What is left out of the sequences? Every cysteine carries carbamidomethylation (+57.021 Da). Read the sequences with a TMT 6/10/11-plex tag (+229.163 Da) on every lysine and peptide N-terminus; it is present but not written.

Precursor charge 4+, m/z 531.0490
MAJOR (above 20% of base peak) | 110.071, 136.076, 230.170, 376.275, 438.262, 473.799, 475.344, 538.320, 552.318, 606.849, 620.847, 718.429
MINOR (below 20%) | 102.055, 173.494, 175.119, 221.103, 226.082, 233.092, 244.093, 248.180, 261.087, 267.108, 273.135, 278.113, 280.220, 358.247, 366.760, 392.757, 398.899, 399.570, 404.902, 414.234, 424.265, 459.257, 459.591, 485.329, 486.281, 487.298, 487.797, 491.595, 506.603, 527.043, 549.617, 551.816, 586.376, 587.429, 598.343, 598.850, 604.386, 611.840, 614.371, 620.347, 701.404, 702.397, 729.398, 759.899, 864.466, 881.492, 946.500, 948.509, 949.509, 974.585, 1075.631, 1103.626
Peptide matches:
* KQCVEHYNEVK (0.99)
PTMs: only the fixed ones
Chemical formula: C85[13C]12H156N21[15N]3O26S
Error: +0.6 ppm
Share of listed intensity explained: 73%
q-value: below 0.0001
Measured neutral mass: 2120.167 Da
Peak annotations: immonium E at 102.06; immonium H at 110.07; immonium Y at 136.08; internal-NE-H2O at 226.08; cleaved tag at 230.17; internal-NE at 244.09; internal-EH at 267.11; internal-YN at 278.11; b2(2+) at 358.25; y1 at 376.28; b6(3+) at 414.23; b3(2+) at 438.26; y2 at 475.34; b4(2+) at 487.80; b8(3+) at 506.60; b9(3+) at 549.62; b5(2+) at 552.32; y3-H2O at 586.38; b1 at 587.43; y3 at 604.39; b6-H2O(2+) at 611.84; b6(2+) at 620.85; y4-NH3 at 701.40; y4 at 718.43; y5-NH3 at 864.47; y5 at 881.49; b4 at 974.59; a5 at 1075.63; b5 at 1103.63

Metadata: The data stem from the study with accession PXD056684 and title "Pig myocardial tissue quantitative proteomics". The sample was prepared from Sus scrofa domesticus. Recorded for this sample: strain: Large White; material: myocardial tissue. For digestion, trypsin was used. Spectra were acquired by HCD fragmentation; the instrument was Orbitrap Fusion.